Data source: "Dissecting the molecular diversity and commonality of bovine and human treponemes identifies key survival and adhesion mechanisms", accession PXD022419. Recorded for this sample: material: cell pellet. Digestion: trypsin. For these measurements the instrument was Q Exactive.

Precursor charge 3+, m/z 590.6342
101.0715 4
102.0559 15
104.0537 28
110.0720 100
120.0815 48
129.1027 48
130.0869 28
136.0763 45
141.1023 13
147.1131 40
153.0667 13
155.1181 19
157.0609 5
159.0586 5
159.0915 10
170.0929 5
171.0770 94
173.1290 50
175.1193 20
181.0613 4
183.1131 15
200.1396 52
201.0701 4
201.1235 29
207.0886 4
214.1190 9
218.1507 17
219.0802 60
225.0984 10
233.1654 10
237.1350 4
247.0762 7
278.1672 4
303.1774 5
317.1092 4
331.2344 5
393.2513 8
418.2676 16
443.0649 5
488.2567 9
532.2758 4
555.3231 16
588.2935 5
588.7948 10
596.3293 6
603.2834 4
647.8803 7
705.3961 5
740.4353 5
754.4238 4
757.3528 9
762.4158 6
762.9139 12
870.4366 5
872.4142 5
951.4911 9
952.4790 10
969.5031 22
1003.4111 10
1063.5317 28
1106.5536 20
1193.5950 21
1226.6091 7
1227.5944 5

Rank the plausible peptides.
DMNDERLEIVHSLAK
Match probability: 0.99

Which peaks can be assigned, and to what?
102.0559: imm E
104.0537: imm M
110.0720: imm H
129.1027: y1-H2O
130.0869: y1-NH3
147.1131: y1
200.1396: y2-H2O
201.1235: y2-NH3
218.1507: y2
219.0802: a2
247.0762: b2
278.1672: y5^2
331.2344: y3
418.2676: y4
555.3231: y5
647.8803: y11^2
705.3961: y12^2
762.4158: y13^2
1003.4111: b8

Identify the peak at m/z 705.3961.
m/z 705.3961 is assigned as y12^2, that is, the last 12 residues (DERLEIVHSLAK), charge 2+.